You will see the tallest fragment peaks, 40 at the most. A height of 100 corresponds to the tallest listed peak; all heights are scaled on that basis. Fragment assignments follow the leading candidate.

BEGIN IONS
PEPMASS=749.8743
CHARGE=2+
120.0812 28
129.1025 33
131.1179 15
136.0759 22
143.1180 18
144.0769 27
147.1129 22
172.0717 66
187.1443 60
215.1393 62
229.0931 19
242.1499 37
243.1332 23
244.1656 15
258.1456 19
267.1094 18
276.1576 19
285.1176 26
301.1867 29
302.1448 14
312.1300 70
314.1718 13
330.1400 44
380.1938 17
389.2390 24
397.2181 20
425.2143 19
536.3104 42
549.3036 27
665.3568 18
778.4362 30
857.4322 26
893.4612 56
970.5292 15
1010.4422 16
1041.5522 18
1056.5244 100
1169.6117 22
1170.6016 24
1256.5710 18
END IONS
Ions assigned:
mz,ion
120.0812,imm. F
129.1025,y1-H2O
136.0759,imm. Y
144.0769,a2
147.1129,y1
172.0717,b2
187.1443,internal TL-CO
215.1393,internal TL
229.0931,b3
243.1332,internal LE
258.1456,y2-H2O
276.1576,y2
302.1448,a4
312.1300,b4-H2O
330.1400,b4
389.2390,y3
425.2143,b5-H2O
536.3104,y4
665.3568,y5
778.4362,y6
893.4612,y7
1056.5244,y8
1169.6117,y9
Top candidate: (+57.02)-GGGTLYDLEFLEK
Confidence: 0.70
Could also be: nothing close
Observed mass: 1497.734 Da

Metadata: This one is from Verticillium dahliae JR2. Recorded for this sample: strain: JR2; material: mycelium; medium: simulated xylem medium; time: 2 days; extract: GFP pull-down eluate. Enzyme used for proteolysis: trypsin. Recorded on Q Exactive HF. Multiply charged fragments may be listed at their singly charged m/z, since the data were charge-deconvoluted.